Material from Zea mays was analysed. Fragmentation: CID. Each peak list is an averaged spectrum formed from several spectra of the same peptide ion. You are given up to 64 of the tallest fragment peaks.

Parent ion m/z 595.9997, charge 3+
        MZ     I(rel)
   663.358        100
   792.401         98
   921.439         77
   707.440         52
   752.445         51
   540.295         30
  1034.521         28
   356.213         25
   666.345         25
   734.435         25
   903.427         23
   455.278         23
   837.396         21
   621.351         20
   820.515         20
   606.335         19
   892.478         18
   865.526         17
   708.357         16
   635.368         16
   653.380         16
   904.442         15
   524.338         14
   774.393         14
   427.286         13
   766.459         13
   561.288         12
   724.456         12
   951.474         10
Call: ILEVPSLLEEGSSSVVK
ID confidence: 0.90
Modified residues: none
Chemical formula: C79H136N18O28
Order not shown by the fragments: I1-E3, P5-L7, S12-K17
Annotated peaks: b3 = 356.213; a4 = 427.286; b4 = 455.278; internal PSLLE = 540.295; y6 = 606.335; b6-18 = 621.351; y7 = 663.358; y13(2+) = 666.345; a7 = 724.456; b7-18 = 734.435; b7 = 752.445; y8-18 = 774.393; y8 = 792.401; b8 = 865.526; y9-18 = 903.427; y9-18 M+1 = 904.442; y9 = 921.439; y10 = 1034.521